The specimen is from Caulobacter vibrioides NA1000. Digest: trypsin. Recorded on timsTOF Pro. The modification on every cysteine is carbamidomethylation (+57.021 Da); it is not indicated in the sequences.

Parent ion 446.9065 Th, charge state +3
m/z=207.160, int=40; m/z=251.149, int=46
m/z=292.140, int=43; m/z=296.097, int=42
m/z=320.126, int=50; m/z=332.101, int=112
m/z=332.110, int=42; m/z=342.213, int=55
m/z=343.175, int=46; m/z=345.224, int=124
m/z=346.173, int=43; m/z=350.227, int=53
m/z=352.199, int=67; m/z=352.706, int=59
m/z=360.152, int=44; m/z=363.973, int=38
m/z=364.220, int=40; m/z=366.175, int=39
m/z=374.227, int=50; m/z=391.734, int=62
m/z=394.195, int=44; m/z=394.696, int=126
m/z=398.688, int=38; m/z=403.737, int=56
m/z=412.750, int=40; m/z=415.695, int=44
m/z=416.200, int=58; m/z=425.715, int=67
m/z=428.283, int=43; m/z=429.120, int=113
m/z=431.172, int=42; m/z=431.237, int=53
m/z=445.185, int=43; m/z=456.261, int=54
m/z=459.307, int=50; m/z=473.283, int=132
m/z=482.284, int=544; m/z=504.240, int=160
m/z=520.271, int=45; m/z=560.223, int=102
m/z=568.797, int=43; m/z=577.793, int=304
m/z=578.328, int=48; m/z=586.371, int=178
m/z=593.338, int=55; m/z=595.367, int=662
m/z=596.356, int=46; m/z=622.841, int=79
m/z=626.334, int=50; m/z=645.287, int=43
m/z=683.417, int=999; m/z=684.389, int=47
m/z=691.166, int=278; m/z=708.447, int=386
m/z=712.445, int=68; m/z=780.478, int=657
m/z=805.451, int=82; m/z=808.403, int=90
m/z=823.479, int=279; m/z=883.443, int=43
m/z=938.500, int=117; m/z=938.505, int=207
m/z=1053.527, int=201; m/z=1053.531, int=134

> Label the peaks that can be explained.
332.110 = int TDD | 345.224 = y3 | 482.284 = y4 | 577.793 = y10++ | 595.367 = y5 | 708.447 = y6 | 823.479 = y7 | 938.505 = y8 | 1053.531 = y9

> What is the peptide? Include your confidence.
{"ALTDDDLLHVAR": 0.99}

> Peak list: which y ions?
y3, y4, y5, y6, y7, y8, y9 and y10.

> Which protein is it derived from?
DUF2336 domain-containing protein (CCNA_02720, A0A0H3CBC6), residues 99 to 110.

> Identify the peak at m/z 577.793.
m/z 577.793 corresponds to y10++, i.e. the last 10 residues (TDDDLLHVAR), charge 2+.

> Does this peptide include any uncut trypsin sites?
None present.